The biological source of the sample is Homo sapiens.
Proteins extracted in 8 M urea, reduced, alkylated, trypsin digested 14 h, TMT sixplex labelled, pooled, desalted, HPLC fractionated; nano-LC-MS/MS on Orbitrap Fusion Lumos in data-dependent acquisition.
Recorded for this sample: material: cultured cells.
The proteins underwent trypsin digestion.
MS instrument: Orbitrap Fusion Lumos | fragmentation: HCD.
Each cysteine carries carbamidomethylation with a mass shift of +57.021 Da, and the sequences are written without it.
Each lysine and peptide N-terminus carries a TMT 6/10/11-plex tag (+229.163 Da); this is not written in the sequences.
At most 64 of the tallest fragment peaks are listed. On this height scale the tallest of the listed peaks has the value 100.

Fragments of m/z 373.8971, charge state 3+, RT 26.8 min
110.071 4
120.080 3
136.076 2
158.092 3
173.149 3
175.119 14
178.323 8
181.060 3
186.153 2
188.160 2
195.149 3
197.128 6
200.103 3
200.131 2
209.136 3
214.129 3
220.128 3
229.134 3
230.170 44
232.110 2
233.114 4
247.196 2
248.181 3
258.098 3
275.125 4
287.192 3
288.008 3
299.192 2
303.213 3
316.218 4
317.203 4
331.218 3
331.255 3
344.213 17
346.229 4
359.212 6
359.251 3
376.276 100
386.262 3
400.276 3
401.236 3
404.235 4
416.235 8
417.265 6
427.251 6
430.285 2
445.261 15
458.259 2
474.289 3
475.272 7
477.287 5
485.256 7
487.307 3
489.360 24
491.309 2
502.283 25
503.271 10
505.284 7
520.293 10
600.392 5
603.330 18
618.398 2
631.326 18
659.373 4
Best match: ASGGEIK
Estimated probability: 85%
Next best: anything else - 15%
Mods: only the fixed ones | Intensity explained: 56% | Bond coverage: 4 of 6 | Protein's organism: Homo sapiens | Observed mass: 1118.669 Da | Residues the ladder does not order: A1-G3
Annotation: y1 (376.276), y2 (489.360), y3 (618.398), b3 (445.261), b4 (502.283), b5 (631.326), y1-NH3 (359.251), y3-H2O (600.392), y6-H2O++ (401.236), b3-H2O (427.251), a3 (417.265), a4 (474.289), a5 (603.330), whole tag (230.170)